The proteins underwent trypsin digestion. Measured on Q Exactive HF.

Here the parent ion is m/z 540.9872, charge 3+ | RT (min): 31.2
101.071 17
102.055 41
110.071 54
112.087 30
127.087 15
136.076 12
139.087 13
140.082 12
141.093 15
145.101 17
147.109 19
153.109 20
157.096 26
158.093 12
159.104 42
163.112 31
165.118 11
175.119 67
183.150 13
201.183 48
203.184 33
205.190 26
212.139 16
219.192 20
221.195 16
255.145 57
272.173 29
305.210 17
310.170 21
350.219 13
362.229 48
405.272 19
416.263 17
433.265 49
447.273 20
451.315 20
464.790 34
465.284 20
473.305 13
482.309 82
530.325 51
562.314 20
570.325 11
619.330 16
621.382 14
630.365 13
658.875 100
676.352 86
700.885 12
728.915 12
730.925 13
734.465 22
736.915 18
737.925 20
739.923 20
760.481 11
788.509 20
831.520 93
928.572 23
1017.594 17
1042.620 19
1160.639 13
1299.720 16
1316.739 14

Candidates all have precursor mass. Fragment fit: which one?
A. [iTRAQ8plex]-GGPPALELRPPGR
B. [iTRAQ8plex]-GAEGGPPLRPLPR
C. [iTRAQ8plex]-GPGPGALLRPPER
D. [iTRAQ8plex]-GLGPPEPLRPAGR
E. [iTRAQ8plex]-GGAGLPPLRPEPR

B, [iTRAQ8plex]-GAEGGPPLRPLPR. Matching b and y ions: 3 for A, 12 for B, 3 for C, 3 for D and 4 for E.

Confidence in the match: 99%
Explained peaks: 102.055 [imm(E)]; 112.087 [imm(R-17)]; 158.093 [y1-17]; 175.119 [y1]; 255.145 [y2-17]; 272.173 [y2]; 305.210 [intact tag]; 362.229 [b1]; 405.272 [a2]; 416.263 [y7-17^2]; 433.265 [b2]; 464.790 [y8-17^2]; 465.284 [y4-17]; 473.305 [y8^2]; 482.309 [y4]; 530.325 [y10^2]; 562.314 [b3]; 570.325 [b9^2]; 619.330 [b4]; 621.382 [y5-17]; 630.365 [y12^2]; 676.352 [b5]; 734.465 [y6-17]; 831.520 [y7-17]; 928.572 [y8-17]; 1042.620 [y10-17]